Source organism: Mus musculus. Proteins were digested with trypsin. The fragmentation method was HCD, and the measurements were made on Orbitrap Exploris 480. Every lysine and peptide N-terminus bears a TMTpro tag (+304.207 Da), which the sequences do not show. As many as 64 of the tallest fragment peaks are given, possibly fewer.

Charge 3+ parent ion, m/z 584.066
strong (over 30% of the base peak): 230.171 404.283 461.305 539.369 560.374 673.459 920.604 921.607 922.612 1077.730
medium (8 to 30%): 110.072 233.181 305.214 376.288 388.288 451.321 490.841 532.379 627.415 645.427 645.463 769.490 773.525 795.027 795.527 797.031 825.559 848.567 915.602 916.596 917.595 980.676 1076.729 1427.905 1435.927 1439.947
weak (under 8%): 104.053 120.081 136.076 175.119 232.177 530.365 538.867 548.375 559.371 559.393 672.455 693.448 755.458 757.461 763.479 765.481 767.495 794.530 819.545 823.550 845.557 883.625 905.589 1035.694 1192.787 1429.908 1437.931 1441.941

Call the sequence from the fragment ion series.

Precursor record: m/z 584.066 | charge 3+ | neutral mass 1749.176 Da.

With water plus a proton (19.018) as the starting point, the y ladder from the C-terminus reads:
y1 451.321: +432.303 = K(+304.21)
y2 883.625: +432.304 = K(+304.21)
y3 980.676: +97.051 = P
y4 1077.730: +97.054 = P
From the last y ion to the intact peptide (MH+): 672.45 = a gap (residues unknown)

b ions, from the N-terminus, starting at a proton (1.007):
b1 404.283: +403.276 = V with the terminal +304.21
b2 461.305: +57.022 = G
b3 560.374: +99.069 = V
b4 673.459: +113.085 = L/I

The match is VGVIPPKK (calculated mass 1749.170 Da). The mass differences alone cannot distinguish L from I.

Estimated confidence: secure, 99%
Annotated peaks: intact tag at 305.214, a1 at 376.288, b1 at 404.283, y1 at 451.321, b2 at 461.305, y3++ at 490.841, PK internal at 530.365, a3 at 532.379, y4++ at 539.369, b3 at 560.374, PPK internal at 627.415, a4 at 645.463, b4 at 673.459, y2 at 883.625, y3 at 980.676, y4 at 1077.730